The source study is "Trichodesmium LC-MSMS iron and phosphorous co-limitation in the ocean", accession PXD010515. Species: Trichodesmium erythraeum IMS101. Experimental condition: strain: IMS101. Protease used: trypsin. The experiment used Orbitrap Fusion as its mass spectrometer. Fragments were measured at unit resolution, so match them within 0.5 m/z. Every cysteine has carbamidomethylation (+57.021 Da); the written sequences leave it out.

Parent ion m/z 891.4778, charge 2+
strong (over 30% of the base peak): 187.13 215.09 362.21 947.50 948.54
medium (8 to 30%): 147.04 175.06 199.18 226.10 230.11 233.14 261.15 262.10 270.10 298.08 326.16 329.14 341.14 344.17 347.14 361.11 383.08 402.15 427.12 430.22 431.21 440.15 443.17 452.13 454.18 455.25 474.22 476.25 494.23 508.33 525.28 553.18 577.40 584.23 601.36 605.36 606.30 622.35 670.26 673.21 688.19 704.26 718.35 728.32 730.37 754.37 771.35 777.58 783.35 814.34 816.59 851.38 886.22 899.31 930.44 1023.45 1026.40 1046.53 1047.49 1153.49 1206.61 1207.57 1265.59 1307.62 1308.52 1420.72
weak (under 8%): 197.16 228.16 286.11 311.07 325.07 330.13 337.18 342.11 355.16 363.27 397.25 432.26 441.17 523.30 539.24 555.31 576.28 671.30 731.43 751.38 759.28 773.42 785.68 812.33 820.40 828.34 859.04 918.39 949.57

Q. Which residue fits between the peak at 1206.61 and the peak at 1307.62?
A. The interval measures 101.01 and matches threonine (T), residue mass 101.05.

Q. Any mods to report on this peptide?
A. Nope.

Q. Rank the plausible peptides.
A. TIFITCVPVEQFSIK
Certainty: almost certain

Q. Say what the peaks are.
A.
147.04 → y1
347.14 → y3
494.23 → y4
622.35 → y5
751.38 → y6
947.50 → y8
474.22 → y8^2+
1046.53 → y9
1206.61 → y10
1307.62 → y11
1420.72 → y12
215.09 → b2
362.21 → b3
576.28 → b5
329.14 → y3-18
476.25 → y4-18
930.44 → y8-17
197.16 → b2-18
344.17 → b3-18
718.35 → b6-18
187.13 → a2
363.27 → b3 iso1
948.54 → y8 iso1
1207.57 → y10 iso1
1308.52 → y11 iso1

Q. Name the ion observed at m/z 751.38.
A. At m/z 751.38: y6, corresponding to the last 6 residues (EQFSIK), charge 1+.